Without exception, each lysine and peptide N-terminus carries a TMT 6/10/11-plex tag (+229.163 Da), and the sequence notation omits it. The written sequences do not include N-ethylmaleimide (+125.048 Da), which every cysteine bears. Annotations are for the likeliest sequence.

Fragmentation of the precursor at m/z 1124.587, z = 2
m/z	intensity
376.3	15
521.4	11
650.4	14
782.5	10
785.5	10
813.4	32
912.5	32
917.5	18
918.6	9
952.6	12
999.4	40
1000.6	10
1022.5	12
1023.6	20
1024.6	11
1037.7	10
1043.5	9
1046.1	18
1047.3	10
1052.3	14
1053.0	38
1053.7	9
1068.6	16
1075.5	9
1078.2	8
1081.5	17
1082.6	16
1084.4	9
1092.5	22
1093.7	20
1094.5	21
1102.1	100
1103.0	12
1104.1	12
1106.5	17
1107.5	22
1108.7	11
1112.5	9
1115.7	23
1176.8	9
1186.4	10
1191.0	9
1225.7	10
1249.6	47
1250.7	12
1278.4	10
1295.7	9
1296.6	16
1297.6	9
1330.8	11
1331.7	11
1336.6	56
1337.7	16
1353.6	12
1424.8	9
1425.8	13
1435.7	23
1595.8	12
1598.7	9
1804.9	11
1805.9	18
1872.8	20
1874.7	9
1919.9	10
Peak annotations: 376.3 (y1+), 782.5 (y5+), 1023.6 (y7+), 1249.6 (y9+), 1336.6 (y10+), 1435.7 (y11+), 1598.7 (y12+), 650.4 (b4+), 813.4 (b5+), 912.5 (b6+), 999.4 (b7+), 1225.7 (b9+), 1353.6 (b10+), 785.5 (a5+), 1068.6 (a8+), 1115.7 (precursor-H2O++), 1000.6 (b7+ 13C), 1024.6 (y7+ 13C), 1250.7 (y9+ 13C), 1337.7 (y10+ 13C)
Assignment: AGYEYVSPEQLSGFDK
Est. probability: 99%
Calculated mass: 2247.1465 Da; Explained intensity: 38%; Bonds covered: 8 of 15; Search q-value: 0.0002; Protein match: Ethanolaminephosphotransferase 1 (Selenoi, Q80TA1); Protein positions: 2-17; Taxon: Mus musculus; Precursor neutral mass: 2247.159 Da; Order taken from the database: A1-E4, P8-E9, S12-D15

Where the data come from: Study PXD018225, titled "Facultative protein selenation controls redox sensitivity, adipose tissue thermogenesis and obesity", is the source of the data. Species: Mus musculus. Protease: trypsin. Data were collected with CID fragmentation on LTQ Orbitrap Velos. Expect fragment mass errors of up to 0.5 m/z.